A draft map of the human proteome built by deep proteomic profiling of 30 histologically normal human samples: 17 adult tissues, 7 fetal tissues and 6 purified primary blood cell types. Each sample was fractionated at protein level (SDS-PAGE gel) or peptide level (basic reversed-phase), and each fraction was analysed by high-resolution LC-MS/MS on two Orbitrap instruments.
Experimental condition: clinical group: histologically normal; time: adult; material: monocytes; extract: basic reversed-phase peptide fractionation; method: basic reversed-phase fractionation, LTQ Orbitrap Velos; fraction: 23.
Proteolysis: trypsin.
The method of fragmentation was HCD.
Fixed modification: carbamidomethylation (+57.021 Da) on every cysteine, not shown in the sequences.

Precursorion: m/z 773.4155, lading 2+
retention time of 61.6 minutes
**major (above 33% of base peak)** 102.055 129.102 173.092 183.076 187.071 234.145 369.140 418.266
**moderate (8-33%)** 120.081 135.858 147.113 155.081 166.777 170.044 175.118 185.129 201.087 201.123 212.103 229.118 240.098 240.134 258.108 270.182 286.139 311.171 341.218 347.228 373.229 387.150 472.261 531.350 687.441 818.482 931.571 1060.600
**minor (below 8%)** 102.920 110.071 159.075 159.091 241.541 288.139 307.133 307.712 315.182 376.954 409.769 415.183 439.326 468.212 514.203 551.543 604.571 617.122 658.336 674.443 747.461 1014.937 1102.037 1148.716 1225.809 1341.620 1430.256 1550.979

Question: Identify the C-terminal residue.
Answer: Lysine, i.e. K.

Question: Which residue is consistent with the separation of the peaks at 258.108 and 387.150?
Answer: Between the peaks lies a gap of 129.042, matching glutamate (E), for which the residue mass is 129.043.

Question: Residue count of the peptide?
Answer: Its length is 15 residues.

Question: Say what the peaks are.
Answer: a1 = 102.055, y1-H2O = 129.102, y1 = 147.113, internal-GE-CO = 159.075, a2 = 173.092, b2-H2O = 183.076, internal-LA = 185.129, internal-GE = 187.071, b2 = 201.087, internal-LS = 201.123, internal-EV = 229.118, y2 = 234.145, b3-H2O = 240.098, b3 = 258.108, internal-GVL = 270.182, internal-GEV = 286.139, internal-MGV = 288.139, internal-GVLA = 341.218, y3 = 347.228, b4-H2O = 369.140, b4 = 387.150, internal-GEVE = 415.183, y4 = 418.266, b5-H2O = 468.212, y5 = 531.350, y7 = 687.441, y8 = 818.482, y9 = 931.571, y10 = 1060.600

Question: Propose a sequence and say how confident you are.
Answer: EAGEVELMGVLALSK
Probability correct: 0.99
Also possible: none found

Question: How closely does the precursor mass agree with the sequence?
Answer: Taking 773.4133 as the calculated m/z, the error equals +2.9 ppm.

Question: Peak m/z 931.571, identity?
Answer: Peak at m/z 931.571, assigned y9: the last 9 residues (LMGVLALSK), charge 1+.

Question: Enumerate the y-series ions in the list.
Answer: y1, y2, y3, y4, y5, y7, y8, y9 and y10.